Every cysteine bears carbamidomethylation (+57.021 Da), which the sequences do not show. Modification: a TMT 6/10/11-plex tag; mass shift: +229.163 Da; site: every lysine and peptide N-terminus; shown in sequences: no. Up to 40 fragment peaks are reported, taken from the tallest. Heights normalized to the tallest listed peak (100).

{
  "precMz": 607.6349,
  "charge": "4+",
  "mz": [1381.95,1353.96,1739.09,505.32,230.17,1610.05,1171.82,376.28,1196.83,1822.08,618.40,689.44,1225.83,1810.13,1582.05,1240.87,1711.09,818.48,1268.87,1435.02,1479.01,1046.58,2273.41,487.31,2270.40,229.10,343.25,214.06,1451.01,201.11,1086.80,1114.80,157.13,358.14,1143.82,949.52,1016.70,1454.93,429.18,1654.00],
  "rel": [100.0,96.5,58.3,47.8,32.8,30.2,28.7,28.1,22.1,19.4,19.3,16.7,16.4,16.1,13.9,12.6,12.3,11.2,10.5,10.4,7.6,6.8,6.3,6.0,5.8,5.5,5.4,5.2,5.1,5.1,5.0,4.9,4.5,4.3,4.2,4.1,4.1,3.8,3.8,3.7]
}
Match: LKGKGPLPMEAIEK (almost certain)
Modified residues: only the fixed ones
Theoretical neutral mass: 2426.5106 Da
Precursor error: -0.0 ppm
Cleavages seen: 11 of 13
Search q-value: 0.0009
Species: Homo sapiens
Residues whose order the peaks leave open: K2-K4
Peak annotations:
m/z 376.28: y1 +K
m/z 505.32: y2 +E
m/z 618.40: y3 +I
m/z 689.44: y4 +A
m/z 818.48: y5 +E
m/z 949.52: y6 +M
m/z 1046.58: y7 +P
m/z 343.25: b1 +L
m/z 1114.80: b4 +KGK
m/z 1171.82: b5 +G
m/z 1268.87: b6 +P
m/z 1381.95: b7 +L
m/z 1479.01: b8 +P
m/z 1610.05: b9 +M
m/z 1739.09: b10 +E
m/z 1810.13: b11 +A
m/z 487.31: y2-18
m/z 1086.80: a4
m/z 1143.82: a5
m/z 1240.87: a6
m/z 1353.96: a7
m/z 1451.01: a8
m/z 1582.05: a9
m/z 1711.09: a10
m/z 201.11: int(PM-28)
m/z 229.10: int(PM)
m/z 358.14: int(PME)
m/z 429.18: int(PMEA)
m/z 230.17: cleaved tag

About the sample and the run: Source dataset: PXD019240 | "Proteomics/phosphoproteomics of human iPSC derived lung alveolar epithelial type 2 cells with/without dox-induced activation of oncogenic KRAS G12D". The sample was taken from Homo sapiens. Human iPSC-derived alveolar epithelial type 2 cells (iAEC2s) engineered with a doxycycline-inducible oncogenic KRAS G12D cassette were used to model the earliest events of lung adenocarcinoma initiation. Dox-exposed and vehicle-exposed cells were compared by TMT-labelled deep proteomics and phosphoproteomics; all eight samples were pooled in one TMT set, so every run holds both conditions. The sample: strain: iPSC line with NKX2-1 GFP and SFTPC tdTomato reporters; material: iPSC-derived alveolar epithelial type 2 cells; genotype: doxycycline-inducible KRAS G12D in AAVS1; extract: whole proteome; tmt mix: doxycycline vs vehicle. The enzyme used for digestion was trypsin. The data come from Q Exactive HF-X. Where isotope peaks gave a fragment's charge, it was converted to its singly charged m/z.